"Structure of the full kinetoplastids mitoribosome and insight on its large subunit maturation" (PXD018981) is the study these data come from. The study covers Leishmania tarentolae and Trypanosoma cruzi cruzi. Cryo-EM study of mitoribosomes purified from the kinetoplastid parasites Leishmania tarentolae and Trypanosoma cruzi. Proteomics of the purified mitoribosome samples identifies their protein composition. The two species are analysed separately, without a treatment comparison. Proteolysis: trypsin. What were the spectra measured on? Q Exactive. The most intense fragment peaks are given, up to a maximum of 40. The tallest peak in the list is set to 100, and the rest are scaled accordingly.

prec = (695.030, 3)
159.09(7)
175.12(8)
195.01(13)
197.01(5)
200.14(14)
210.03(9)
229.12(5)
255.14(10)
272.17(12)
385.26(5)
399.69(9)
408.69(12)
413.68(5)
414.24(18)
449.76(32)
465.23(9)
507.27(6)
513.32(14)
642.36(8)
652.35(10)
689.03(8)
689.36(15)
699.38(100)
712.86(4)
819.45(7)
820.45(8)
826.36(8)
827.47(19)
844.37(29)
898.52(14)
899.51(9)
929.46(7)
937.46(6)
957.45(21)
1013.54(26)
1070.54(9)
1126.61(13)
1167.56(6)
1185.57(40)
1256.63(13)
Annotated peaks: imm. W at 159.09, y1 at 175.12, int. AK at 200.14, int. LD at 229.12, y2-NH3 at 255.14, y2 at 272.17, y3 at 385.26, b6-H2O++ at 413.68, y7++ at 414.24, y8++ at 449.76, y9++ at 507.27, y4 at 513.32, y5 at 642.36, parent-H2O+++ at 689.03, parent-NH3+++ at 689.36, y6 at 699.38, b12-NH3++ at 712.86, b6-H2O at 826.36, y7 at 827.47, b6 at 844.37, y8 at 898.52, a7 at 929.46, b7 at 957.45, y9 at 1013.54, b8 at 1070.54, y10 at 1126.61, b9-H2O at 1167.56, b9 at 1185.57, b10 at 1256.63
Possible peptides:
1. EGERWWILDAKGEQLPR | 0.99
Chemical formula: C94H143N27O27
Monoisotopic mass: 2082.0647 Da
Explained intensity: 83%
Bonds covered: 11 of 16
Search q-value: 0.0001
Protein: Putative ribosomal protein L13 (C3747_29g191, A0A2V2VUQ5)
Position in protein: 40-56
Order not fixed by the main ion series: E1-W6